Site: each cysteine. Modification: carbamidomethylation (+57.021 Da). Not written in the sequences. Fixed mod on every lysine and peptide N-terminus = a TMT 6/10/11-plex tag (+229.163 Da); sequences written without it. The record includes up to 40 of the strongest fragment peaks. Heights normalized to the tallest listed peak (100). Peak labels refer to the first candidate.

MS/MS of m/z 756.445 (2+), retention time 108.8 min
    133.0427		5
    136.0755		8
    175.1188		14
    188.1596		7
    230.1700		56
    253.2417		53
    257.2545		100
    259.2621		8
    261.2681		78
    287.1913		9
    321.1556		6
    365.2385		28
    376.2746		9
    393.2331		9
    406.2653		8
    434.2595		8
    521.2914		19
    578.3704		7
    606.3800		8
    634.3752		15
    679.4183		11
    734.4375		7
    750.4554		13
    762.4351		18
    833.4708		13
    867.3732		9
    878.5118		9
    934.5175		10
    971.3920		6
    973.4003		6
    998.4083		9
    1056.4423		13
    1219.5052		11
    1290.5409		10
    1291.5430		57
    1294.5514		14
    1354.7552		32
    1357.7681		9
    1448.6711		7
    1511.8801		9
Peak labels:
230.1700	cleaved tag
287.1913	b1
376.2746	y1
406.2653	a2
434.2595	b2
521.2914	b3
578.3704	y3
606.3800	a4
634.3752	b4
679.4183	y4
734.4375	a5
750.4554	y5
762.4351	b5
833.4708	b6
878.5118	y6
934.5175	b7
1511.8801	prec
What it could be:
* GFSLQATTTK, probability 99%
Elemental formula: C62[13C]8H116N14[15N]2O20 | Theoretical neutral mass: 1510.8761 Da | Source protein: Metalloendopeptidase (MGAL_10B021822, A0A8B6HP21) | Observed mass: 1510.875 Da

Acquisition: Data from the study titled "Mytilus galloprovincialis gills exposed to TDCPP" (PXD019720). Sample organism: Mytilus galloprovincialis. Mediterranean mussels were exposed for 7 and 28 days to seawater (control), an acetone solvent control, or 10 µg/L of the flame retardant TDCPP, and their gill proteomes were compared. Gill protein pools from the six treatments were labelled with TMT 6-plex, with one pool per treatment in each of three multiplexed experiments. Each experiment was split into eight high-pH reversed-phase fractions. Recorded for this sample: run type: fraction series; material: gills; mixed conditions: control, solvent control (acetone) and TDCPP 10 µg/L at 7 and 28 days; extract: high pH reversed-phase peptide fraction; fraction: fraction 7. Proteolytic enzyme: trypsin. Instrument for these spectra: LTQ Orbitrap Elite.